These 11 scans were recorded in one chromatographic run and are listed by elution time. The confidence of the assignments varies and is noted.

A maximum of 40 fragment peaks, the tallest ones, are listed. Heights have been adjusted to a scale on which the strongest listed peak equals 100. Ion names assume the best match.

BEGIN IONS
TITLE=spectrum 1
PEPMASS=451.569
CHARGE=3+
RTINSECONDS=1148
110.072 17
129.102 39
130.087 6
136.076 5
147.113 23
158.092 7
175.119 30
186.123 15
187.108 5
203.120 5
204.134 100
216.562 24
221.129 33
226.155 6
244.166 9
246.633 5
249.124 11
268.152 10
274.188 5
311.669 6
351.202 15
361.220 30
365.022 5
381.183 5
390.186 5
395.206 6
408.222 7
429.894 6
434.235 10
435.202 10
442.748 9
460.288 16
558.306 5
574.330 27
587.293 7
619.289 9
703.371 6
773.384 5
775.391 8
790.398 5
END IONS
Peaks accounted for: 175.119 -> y1, 274.188 -> y2, 361.220 -> y3, 460.288 -> y4, 574.330 -> y5, 703.371 -> y6, 790.398 -> y7, 395.206 -> b3, 246.633 -> b4++, 390.186 -> b7++, 158.092 -> y1-NH3, 773.384 -> y7-NH3, 381.183 -> b7-H2O++, 110.072 -> imm H
Plausible peptides:
1) HKEPASENVSVR | 98%
Theoretical neutral mass: 1351.6844 Da | Protein match: Pleckstrin homology-like domain family B member 2 (Phldb2, Q8K1N2) | Residues whose order the peaks leave open: H1-E3

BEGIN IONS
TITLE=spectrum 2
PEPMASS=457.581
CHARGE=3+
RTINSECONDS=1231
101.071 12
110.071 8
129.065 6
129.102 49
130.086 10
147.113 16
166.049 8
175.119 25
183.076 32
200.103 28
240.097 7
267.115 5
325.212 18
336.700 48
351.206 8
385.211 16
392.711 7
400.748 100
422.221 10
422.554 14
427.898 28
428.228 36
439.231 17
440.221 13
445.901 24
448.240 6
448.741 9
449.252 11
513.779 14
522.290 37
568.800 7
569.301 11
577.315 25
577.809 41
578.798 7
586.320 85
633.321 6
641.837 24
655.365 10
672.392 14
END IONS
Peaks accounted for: 175.119 -> y1, 672.392 -> y5, 336.700 -> y5++, 400.748 -> y6++, 522.290 -> y8++, 586.320 -> y9++, 200.103 -> b2, 655.365 -> y5-NH3, 449.252 -> y7-H2O++, 513.779 -> y8-NH3++, 577.315 -> y9-H2O++, 577.809 -> y9-NH3++, 641.837 -> y10-NH3++, 183.076 -> b2-NH3, 101.071 -> imm Q
Plausible peptides:
1) AQQQDKPPRFR | 99%
Theoretical neutral mass: 1369.7215 Da | Protein match: Protein PRRC2A (Prrc2a, Q7TSC1) | Residues whose order the peaks leave open: A1-Q2, Q4-D5, P7-F10

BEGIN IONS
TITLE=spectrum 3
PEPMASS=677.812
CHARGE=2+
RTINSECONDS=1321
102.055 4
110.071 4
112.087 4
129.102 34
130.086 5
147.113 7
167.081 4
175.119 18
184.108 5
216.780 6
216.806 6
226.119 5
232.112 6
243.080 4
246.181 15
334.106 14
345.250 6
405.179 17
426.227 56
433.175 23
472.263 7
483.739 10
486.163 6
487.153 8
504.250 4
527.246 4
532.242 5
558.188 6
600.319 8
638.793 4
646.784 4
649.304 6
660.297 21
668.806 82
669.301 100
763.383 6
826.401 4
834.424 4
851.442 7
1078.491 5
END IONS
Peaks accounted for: 175.119 -> y1, 851.442 -> y7, 426.227 -> y7++, 483.739 -> y8++, 472.263 -> y4-NH3, 600.319 -> y5-NH3, 763.383 -> y6-NH3, 834.424 -> y7-NH3, 1078.491 -> y9-NH3, 243.080 -> b2-NH3, 486.163 -> b4-H2O, 487.153 -> b4-NH3, 558.188 -> b5-NH3, 232.112 -> a2, 668.806 -> precursor-H2O++, 669.301 -> precursor-NH3++, 102.055 -> imm E, 112.087 -> imm R-NH3
Plausible peptides:
1) QMEDAYQGTRR | 90%
Theoretical neutral mass: 1353.6095 Da | Protein match: NKAP domain containing 1 (Nkapd1, E9PUQ3) | Residues whose order the peaks leave open: Q1-E3, A5-R10

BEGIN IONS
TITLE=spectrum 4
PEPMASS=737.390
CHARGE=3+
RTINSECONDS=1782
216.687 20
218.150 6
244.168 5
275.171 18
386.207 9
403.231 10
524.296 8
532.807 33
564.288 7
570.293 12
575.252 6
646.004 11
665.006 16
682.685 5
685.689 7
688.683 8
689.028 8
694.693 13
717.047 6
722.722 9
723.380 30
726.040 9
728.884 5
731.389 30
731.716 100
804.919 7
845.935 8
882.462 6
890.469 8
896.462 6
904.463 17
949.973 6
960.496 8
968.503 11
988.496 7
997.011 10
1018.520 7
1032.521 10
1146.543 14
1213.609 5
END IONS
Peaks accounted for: 218.150 -> y2, 275.171 -> y3, 403.231 -> y4, 960.496 -> y9, 1146.543 -> y11, 532.807 -> b9++, 904.463 -> b16++, 968.503 -> b17++, 997.011 -> b18++, 1032.521 -> b19++, 386.207 -> y4-NH3, 1018.520 -> y19-H2O++, 524.296 -> b9-NH3++, 845.935 -> b15-H2O++, 988.496 -> b18-NH3++, 731.389 -> precursor-H2O+++, 731.716 -> precursor-NH3+++
Plausible peptides:
1) RRPGVQRVDEGGWNTVQGAK | 90%
Theoretical neutral mass: 2209.1464 Da | Protein match: Eukaryotic translation initiation factor 4 gamma 3 (Eif4g3, Q80XI3) | Residues whose order the peaks leave open: R1-D9, E10-G11, G12-V16

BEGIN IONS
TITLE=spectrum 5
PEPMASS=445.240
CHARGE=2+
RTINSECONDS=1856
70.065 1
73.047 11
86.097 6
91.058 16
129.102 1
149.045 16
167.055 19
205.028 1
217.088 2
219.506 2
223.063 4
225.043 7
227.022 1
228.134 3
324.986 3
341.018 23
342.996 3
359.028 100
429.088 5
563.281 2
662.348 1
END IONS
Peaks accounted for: 563.281 -> y5, 662.348 -> y6, 228.134 -> b2, 86.097 -> imm L/I
Plausible peptides:
1) INVSDSVR | 90%
Theoretical neutral mass: 888.4665 Da | Protein match: NEDD4-binding protein 2-like 2 (N4bp2, F8VQG7) | Residues whose order the peaks leave open: I1-N2, S4-R8

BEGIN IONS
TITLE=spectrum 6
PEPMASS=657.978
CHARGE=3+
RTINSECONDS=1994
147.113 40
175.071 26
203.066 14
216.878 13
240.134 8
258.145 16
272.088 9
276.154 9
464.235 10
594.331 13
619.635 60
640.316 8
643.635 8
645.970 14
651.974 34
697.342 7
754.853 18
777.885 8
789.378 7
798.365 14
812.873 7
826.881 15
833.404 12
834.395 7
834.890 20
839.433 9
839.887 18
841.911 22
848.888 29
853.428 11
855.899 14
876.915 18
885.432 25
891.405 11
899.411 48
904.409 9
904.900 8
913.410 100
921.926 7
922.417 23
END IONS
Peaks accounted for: 147.113 -> y1, 276.154 -> y2, 464.235 -> y4, 777.885 -> y14++, 841.911 -> y16++, 885.432 -> y17++, 619.635 -> y18+++, 203.066 -> b2, 754.853 -> b15++, 798.365 -> b16++, 848.888 -> b17++, 913.410 -> b18++, 258.145 -> y2-H2O, 833.404 -> y16-NH3++, 876.915 -> y17-NH3++, 272.088 -> b3-H2O, 839.887 -> b17-H2O++, 904.409 -> b18-H2O++, 904.900 -> b18-NH3++, 175.071 -> a2, 651.974 -> precursor-H2O+++
Plausible peptides:
1) DSSGASRGVGFARMESTEK | 90%
Theoretical neutral mass: 1970.9116 Da | Protein match: RNA-binding motif, single-stranded-interacting protein 1 (Rbms1, Q91W59) | Residues whose order the peaks leave open: G4-A5, S6-E15

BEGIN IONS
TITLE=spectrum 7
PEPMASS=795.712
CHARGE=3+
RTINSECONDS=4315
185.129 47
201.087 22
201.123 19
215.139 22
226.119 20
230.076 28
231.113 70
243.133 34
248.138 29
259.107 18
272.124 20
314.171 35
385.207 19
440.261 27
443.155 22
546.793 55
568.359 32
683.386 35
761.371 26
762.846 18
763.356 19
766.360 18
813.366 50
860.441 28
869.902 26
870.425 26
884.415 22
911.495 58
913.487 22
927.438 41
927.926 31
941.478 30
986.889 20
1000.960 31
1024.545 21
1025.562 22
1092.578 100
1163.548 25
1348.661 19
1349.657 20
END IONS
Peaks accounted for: 1092.578 -> y10, 546.793 -> y10++, 762.846 -> y14++, 813.366 -> y15++, 869.902 -> y16++, 927.438 -> y17++, 1000.960 -> y18++, 185.129 -> b2, 314.171 -> b3, 385.207 -> b4, 272.124 -> internal AEA
Plausible peptides:
1) LAEAFDITDDSDPFNVRSSASK | 90%
Theoretical neutral mass: 2384.1132 Da | Protein match: Transcriptional repressor NF-X1 (Nfx1, B1AY10) | Residues whose order the peaks leave open: L1-A2, D9-D12, P13-K22

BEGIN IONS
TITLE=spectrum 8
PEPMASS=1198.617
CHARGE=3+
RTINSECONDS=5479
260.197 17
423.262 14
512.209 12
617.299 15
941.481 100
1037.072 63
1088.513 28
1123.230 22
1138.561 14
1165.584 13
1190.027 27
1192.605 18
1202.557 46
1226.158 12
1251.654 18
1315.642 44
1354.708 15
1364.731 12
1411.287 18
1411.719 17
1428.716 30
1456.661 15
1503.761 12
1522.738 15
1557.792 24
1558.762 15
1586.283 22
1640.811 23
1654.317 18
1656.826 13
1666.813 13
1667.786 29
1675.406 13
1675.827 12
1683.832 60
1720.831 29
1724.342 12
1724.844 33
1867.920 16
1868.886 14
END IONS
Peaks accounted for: 260.197 -> y2, 423.262 -> y3, 1037.072 -> y17++, 1683.832 -> y29++, 1165.584 -> y30+++, 1586.283 -> b28++, 1724.342 -> b30++, 1192.605 -> precursor-H2O+++, 1724.844 -> b30++ 13C
Plausible peptides:
1) VQSGSESVIQEYVDLRTRYSELTTLTSQYIK | 60%

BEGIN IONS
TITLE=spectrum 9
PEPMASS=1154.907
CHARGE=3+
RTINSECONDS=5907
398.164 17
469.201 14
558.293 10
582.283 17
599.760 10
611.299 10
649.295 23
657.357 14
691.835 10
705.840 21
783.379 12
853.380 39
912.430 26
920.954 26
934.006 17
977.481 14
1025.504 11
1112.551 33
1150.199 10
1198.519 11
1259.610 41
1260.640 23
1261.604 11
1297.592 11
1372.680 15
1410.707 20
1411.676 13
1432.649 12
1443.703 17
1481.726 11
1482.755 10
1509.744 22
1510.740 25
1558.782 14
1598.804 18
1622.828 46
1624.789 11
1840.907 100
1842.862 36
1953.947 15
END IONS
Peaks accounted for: 611.299 -> y5, 783.379 -> y7, 912.430 -> y8, 1025.504 -> y9, 1112.551 -> y10, 1259.610 -> y11, 1372.680 -> y12, 1840.907 -> y17, 920.954 -> y17++, 1953.947 -> y18, 977.481 -> y18++, 853.380 -> b8, 1198.519 -> b11, 599.760 -> b11++, 1297.592 -> b12, 649.295 -> b12++, 705.840 -> b13++, 1509.744 -> b14, 1622.828 -> b15, 398.164 -> internal PGNE, 469.201 -> internal PGNEA, 558.293 -> internal PTM[Oxidation]VL, 582.283 -> internal PGNEAL, 657.357 -> internal PTM[Oxidation]VLV, 1510.740 -> b14 13C
Plausible peptides:
1) KYSGSSGWPTM[Oxidation]VLVLPGNEALFSLETASDYVK | 90%
Theoretical neutral mass: 3461.7065 Da | Protein match: E3 ubiquitin-protein ligase MYCBP2 (Mycbp2, Q7TPH6) | Residues whose order the peaks leave open: K1-W8, P9-M11, P16-A20, T26-A27, S28-K32

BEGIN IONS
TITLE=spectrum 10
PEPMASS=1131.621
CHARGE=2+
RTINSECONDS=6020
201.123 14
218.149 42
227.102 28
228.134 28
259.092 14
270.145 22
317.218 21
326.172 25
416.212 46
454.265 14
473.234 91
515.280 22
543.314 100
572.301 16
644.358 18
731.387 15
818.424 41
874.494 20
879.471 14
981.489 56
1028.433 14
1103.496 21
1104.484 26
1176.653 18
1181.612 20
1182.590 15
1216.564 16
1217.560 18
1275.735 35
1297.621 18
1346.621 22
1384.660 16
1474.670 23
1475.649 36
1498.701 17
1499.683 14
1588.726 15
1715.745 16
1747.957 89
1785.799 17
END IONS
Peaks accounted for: 473.234 -> y5, 572.301 -> y6, 1747.957 -> y18, 416.212 -> b4, 515.280 -> b5, 981.489 -> b10, 270.145 -> b3-H2O
Plausible peptides:
1) TSVQVPSPANGIIEALLVPDGGK | 60%

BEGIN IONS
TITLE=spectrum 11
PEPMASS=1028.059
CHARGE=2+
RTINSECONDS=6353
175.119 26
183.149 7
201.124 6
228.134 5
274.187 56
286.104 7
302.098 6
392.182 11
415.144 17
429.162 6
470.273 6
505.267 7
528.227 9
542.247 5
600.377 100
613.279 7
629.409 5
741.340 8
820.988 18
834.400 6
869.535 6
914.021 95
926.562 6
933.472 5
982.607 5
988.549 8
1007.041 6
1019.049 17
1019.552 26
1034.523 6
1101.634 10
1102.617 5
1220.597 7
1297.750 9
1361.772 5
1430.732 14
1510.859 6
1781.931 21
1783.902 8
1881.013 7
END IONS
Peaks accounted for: 175.119 -> y1, 274.187 -> y2, 600.377 -> y10++, 820.988 -> y14++, 914.021 -> y16++, 286.104 -> b3, 415.144 -> b4, 528.227 -> b5, 741.340 -> b7, 1781.931 -> b16, 1881.013 -> b17, 982.607 -> y8-NH3, 1297.750 -> y11-NH3, 1510.859 -> y13-NH3, 1019.049 -> precursor-H2O++, 1019.552 -> precursor-NH3++, 201.124 -> internal SL, 228.134 -> internal LN, 302.098 -> internal DGE
Plausible peptides:
1) [Acetyl]-ADGELNVDSLITRLLEVR | 99%
Theoretical neutral mass: 2054.1008 Da | Protein match: Serine/threonine-protein phosphatase PP1-beta catalytic subunit (Ppp1cb, P62141) | Residues whose order the peaks leave open: A1-D2, N6-V7, S9-E16

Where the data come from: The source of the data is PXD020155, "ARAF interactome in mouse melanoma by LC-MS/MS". The sample material stems from Mus musculus. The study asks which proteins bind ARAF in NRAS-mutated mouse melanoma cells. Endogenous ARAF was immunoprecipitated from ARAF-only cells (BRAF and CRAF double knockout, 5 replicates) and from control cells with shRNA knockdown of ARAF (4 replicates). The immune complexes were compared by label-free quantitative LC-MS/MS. Experimental condition: strain: NRAS-mutated mouse melanoma cells; material: cultured melanoma cells; medium: HAM F-12 with 10% fetal bovine serum; extract: anti-ARAF immunoprecipitation, on-bead tryptic digest. Proteolytic enzyme: trypsin. Acquisition: HCD on Q Exactive HF-X.